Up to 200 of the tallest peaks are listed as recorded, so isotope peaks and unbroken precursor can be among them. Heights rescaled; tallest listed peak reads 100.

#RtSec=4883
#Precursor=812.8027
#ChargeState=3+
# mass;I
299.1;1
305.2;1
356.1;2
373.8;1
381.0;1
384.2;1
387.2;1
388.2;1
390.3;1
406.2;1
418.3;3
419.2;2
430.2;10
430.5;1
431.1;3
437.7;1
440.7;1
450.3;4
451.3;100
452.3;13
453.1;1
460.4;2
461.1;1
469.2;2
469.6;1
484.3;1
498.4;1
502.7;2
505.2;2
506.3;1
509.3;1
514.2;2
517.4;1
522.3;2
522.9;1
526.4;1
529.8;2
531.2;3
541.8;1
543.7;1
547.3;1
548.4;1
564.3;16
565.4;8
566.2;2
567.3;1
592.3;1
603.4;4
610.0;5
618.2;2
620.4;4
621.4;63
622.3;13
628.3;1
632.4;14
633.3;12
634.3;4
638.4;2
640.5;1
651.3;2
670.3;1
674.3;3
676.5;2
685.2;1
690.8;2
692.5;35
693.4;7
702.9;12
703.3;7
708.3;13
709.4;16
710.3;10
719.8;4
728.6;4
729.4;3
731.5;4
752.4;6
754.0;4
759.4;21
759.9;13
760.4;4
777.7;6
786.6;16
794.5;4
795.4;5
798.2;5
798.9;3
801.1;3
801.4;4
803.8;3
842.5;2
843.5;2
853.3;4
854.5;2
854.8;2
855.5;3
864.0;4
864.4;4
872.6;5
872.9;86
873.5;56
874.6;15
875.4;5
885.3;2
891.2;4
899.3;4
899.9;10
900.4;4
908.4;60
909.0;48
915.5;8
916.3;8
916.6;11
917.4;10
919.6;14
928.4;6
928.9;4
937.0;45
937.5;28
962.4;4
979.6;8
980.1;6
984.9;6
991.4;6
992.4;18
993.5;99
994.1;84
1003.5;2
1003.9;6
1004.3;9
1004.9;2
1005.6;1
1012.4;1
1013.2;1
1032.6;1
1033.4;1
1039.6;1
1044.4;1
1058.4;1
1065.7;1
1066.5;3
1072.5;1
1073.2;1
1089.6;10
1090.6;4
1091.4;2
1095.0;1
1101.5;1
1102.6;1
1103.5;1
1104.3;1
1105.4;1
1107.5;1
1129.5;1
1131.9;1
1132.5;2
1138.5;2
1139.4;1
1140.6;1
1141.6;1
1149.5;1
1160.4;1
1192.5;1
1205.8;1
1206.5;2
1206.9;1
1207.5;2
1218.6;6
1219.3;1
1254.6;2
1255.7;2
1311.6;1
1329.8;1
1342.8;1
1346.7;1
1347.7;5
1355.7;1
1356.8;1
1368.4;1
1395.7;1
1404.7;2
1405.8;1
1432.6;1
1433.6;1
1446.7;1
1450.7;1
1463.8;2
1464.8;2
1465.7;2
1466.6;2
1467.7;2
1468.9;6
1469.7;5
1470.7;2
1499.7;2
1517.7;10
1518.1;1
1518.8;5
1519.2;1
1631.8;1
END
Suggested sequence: [+304.2071]-TVQQLSQEEGINLAGIK[+304.2071] - secure, 99%
Elemental formula: C94[13C]14H184N24[15N]4O34; Mass error: -0.7 ppm; Bonds covered: 9 of 16; Protein match: HspR, transcriptional repressor of DnaK operon (KY5_4235, A0A291QCR4); Position in protein: 70-86; Species: Streptomyces formicae; Order not fixed by the main ion series: T1-V2, Q3-Q7, E9-G10, N12-L13
Ions assigned:
y1	451.3
y1 isotope	452.3
b2	505.2
b2 isotope	506.3
y2	564.3
y2 isotope	565.4
y3-H2O	603.4
y3	621.4
y3 isotope	622.3
y4	692.5
y4 isotope	693.4
b10++	702.9
b11++	759.4
b13++	872.9
b14++	908.4
y6	919.6
b15++	937.0
b16++	993.5
b7	1089.6
b7 isotope	1090.6
b8	1218.6
b11	1517.7

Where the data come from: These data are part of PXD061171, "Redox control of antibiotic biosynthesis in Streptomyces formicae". organism=Streptomyces formicae. Sample details: material: whole-cell biomass; medium: SFM agar; time: 5 days growth. Protease used: trypsin. Measured on Orbitrap Eclipse (CID). Expect fragment mass errors of up to 0.5 m/z.